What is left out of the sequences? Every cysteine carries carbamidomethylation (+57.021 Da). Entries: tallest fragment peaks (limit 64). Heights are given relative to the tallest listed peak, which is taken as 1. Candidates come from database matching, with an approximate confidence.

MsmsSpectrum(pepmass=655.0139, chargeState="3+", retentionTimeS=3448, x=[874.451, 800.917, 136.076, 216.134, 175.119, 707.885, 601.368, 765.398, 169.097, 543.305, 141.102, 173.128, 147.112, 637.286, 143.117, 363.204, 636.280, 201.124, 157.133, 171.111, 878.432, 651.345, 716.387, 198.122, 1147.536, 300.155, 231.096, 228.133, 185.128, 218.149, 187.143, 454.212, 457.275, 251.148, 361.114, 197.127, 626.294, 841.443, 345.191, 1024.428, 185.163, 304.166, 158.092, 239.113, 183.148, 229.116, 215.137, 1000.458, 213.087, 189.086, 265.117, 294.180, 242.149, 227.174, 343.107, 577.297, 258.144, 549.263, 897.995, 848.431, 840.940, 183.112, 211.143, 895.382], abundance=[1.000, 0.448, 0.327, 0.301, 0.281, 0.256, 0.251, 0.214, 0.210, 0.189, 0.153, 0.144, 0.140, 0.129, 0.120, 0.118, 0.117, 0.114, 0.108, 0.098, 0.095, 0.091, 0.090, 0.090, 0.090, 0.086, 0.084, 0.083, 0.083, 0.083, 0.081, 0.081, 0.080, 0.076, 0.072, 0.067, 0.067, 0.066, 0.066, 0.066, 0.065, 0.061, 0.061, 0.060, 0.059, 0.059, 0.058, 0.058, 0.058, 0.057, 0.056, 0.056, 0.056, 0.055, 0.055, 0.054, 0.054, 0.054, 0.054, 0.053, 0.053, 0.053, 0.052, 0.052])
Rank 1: SKFADLTDAAARN(deam)AELLR
Confidence: 0.98
Not ruled out: nothing close
Mods: deamidation on N13
Monoisotopic mass: 1962.0171 Da
Backbone bonds with an ion: 9 of 17
From protein: Glial fibrillary acidic protein (GFAP, P14136)
Residues: 259-276
Protein's organism: Homo sapiens
Order taken from the database: S1-K2, T7-D8, A9-R12, A14-L17
Assigned peaks:
  158.092 y1-NH3
  175.119 y1
  187.143 internal LT-CO
  197.127 internal LT-H2O
  198.122 b2-H2O
  201.124 internal DL-CO
  215.137 internal LT
  216.134 b2
  227.174 internal LL
  229.116 internal DL
  300.155 internal ADL
  345.191 b3-H2O
  363.204 b3
  543.305 y10++
  549.263 b5
  601.368 y5
  651.345 y12++
  707.885 y13++
  716.387 y6
  765.398 y14++
  800.917 y15++
  874.451 y16++
  878.432 b8

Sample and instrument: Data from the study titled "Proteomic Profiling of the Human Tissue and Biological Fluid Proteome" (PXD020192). This sample is of Homo sapiens origin. Sample details: material: medulla oblongata; clinical group: normal. Digestion was done with trypsin. Spectra were recorded on Q Exactive HF using HCD fragmentation.